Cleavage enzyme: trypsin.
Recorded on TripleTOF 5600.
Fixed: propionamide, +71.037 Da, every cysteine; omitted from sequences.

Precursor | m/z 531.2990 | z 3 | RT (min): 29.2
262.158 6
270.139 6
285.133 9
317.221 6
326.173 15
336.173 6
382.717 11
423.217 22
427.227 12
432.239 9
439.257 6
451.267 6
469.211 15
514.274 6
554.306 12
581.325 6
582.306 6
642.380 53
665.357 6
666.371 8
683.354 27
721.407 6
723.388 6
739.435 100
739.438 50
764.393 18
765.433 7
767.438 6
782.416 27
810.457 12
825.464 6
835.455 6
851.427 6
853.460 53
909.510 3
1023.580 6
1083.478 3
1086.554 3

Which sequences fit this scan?
* SPFHITVAPPLDIGK (confidence 99%)

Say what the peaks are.
y3 at 317.22, y4 at 432.24, y6 at 642.38, y7 at 739.44, y8 at 810.46, b4 at 469.21, b5 at 582.31, b6 at 683.35, b7 at 782.42, b8 at 853.46, b8 2+ at 427.23, b14 2+ at 723.39, b8-H2O at 835.46, a5 at 554.31, a8 at 825.46, int FH at 285.13, int HITV at 451.27

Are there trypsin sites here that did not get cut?
The peptide contains none.

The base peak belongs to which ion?
The peak at m/z 739.435 belongs to y7, i.e. the last 7 residues (PPLDIGK), charge 1+.